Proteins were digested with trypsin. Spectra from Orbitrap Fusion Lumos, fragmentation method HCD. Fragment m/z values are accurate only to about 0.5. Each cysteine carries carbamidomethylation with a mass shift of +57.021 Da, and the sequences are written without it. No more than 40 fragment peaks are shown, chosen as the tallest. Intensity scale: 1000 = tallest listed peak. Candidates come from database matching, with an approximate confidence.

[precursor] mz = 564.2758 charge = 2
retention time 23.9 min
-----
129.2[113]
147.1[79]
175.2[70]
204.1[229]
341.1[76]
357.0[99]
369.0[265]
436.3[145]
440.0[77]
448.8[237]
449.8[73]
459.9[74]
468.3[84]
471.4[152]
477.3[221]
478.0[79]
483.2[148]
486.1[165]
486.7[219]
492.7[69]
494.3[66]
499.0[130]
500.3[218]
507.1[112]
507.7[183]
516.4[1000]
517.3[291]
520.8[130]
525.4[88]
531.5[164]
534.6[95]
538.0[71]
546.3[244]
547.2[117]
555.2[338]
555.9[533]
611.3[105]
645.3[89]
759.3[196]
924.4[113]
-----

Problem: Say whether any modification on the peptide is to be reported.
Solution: No modifications to list.

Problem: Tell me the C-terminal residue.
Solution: Residue: lysine (K).

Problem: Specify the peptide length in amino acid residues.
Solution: Its length is 11 residues.

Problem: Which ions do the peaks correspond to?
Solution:
  129.2 y1-H2O+
  175.2 b2+
  204.1 y2+ or a3+
  341.1 a4+
  369.0 b4+
  448.8 y8++
  468.3 y9-H2O++
  477.3 y9++
  483.2 b5+
  520.8 y10++
  555.2 p-H2O++
  611.3 b6+
  645.3 y6+
  759.3 y7+
  924.4 b9+

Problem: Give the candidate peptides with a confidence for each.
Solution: {"SSGHNKPSEGK": "very strong, 99%"}

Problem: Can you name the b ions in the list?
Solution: b2, b4, b5, b6 and b9.

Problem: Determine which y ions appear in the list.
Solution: y6, y7, y8, y9 and y10.

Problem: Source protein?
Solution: SPATS2-like protein (Spats2l, Q91WJ7), residues 391 to 401.